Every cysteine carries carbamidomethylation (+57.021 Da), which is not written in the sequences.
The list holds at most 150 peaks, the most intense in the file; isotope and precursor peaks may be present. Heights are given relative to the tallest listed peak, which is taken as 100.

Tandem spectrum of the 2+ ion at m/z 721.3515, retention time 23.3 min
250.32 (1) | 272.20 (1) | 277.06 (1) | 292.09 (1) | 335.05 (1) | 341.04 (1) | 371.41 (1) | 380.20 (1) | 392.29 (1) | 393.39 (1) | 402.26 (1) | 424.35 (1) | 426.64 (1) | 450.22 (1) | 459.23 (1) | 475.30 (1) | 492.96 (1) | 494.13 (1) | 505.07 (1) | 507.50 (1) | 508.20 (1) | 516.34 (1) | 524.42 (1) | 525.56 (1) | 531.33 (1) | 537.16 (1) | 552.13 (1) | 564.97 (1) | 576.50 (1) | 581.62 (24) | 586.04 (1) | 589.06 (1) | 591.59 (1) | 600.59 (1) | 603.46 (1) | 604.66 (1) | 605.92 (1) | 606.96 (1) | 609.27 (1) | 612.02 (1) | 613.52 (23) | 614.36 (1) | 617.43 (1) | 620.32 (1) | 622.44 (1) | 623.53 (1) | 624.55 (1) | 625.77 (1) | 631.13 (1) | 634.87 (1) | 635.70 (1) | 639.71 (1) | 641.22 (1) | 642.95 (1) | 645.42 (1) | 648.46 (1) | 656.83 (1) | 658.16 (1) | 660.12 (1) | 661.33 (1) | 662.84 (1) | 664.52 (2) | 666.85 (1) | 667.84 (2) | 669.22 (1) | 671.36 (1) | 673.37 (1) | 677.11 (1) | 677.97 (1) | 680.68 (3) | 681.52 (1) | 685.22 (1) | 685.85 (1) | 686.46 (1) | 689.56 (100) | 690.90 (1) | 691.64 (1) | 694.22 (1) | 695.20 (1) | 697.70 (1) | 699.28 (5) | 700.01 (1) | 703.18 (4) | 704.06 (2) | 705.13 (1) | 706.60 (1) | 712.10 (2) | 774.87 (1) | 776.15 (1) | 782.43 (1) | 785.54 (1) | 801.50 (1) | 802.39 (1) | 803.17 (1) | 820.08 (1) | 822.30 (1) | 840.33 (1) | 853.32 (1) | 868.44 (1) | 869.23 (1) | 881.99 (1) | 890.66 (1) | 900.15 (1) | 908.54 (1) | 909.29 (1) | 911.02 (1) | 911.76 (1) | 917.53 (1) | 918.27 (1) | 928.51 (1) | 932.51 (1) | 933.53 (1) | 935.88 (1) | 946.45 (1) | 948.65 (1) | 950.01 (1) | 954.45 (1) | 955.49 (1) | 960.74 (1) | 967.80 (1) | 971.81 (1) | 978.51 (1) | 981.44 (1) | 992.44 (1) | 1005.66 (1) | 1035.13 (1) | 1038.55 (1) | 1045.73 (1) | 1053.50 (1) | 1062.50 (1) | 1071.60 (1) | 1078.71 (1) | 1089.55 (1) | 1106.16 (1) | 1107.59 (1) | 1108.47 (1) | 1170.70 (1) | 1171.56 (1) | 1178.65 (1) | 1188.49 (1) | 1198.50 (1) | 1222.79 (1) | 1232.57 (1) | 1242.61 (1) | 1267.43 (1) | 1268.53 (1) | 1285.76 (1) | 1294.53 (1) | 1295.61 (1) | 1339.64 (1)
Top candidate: TDYIM(+15.99)YNPRPR [about even]
Precursor neutral mass: 1440.688 Da
Peak labels: y9 2+ = 613.52

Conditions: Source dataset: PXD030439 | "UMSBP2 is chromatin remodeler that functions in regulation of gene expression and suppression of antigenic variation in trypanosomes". The sample derives from Trypanosoma brucei. Conditions of this sample: material: cell lysate; treatment: affinity pull-down with TbUMSBP2 bait; extract: high-salt eluate, SDS-PAGE gel band, tryptic digest. Proteins were subjected to digestion with trypsin. The mass spectrometer used was LTQ Orbitrap, with CID as the fragmentation method. The fragment scans are low resolution (about ±0.5 m/z).